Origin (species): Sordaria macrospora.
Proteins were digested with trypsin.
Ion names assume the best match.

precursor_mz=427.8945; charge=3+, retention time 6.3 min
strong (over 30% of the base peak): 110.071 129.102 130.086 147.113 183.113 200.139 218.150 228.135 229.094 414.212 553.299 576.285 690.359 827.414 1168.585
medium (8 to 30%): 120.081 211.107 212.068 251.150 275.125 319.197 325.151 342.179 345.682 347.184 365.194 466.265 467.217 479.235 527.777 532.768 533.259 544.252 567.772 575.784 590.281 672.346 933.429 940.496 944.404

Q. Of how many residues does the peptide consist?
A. Residue count: 11.

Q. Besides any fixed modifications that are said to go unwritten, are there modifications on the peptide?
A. No.

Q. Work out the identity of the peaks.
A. {"147.113": "y1", "218.150": "y2", "319.197": "y3", "466.265": "y4", "553.299": "y5", "690.359": "y6", "345.682": "y6++", "827.414": "y7", "414.212": "y7++", "940.496": "y8", "527.777": "y9++", "1168.585": "y10", "228.135": "b2", "342.179": "b3", "365.194": "b6++", "532.768": "b9++", "129.102": "y1-H2O", "130.086": "y1-NH3", "672.346": "y6-H2O", "576.285": "y10-NH3++", "211.107": "b2-NH3", "325.151": "b3-NH3", "200.139": "a2", "229.094": "int NN", "251.150": "int LH", "275.125": "int HH", "479.235": "int NNLH", "110.071": "imm(H)", "120.081": "imm(F)"}

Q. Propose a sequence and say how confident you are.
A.
* LNNLHHSFTAK (confident, 99%)

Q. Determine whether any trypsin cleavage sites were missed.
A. No, none.

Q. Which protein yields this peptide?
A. Conserved oligomeric Golgi complex subunit 4 (SMACR_04568, A0A8S9A2I1), residues 692 to 702.

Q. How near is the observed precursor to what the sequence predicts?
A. Using the theoretical m/z of 427.8948, one obtains an error of -0.7 ppm.